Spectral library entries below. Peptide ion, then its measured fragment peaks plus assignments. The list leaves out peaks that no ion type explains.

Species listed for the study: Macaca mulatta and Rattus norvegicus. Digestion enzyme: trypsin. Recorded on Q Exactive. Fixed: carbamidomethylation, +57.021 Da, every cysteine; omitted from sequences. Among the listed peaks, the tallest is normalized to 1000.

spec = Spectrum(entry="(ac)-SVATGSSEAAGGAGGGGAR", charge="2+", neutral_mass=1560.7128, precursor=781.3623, x=[173.092, 175.119, 201.123, 211.107, 229.117, 300.155, 383.188, 401.203, 417.219, 440.213, 458.222, 474.240, 527.245, 602.301, 659.319, 730.357, 801.393, 930.435, 1104.500, 1143.503, 1161.521, 1262.568], ab=[60, 283, 102, 516, 578, 622, 114, 276, 108, 421, 95, 287, 113, 306, 1000, 646, 647, 355, 236, 88, 495, 309], assignment=["internal-AT", "y1", "a2", "b2-H2O", "b2", "b3", "b4-H2O", "b4", "y5", "b5-H2O", "b5", "y6", "b6-H2O", "y8", "y9", "y10", "y11", "y12", "y14", "y15-H2O", "y15", "y16"])
P(correct): 99%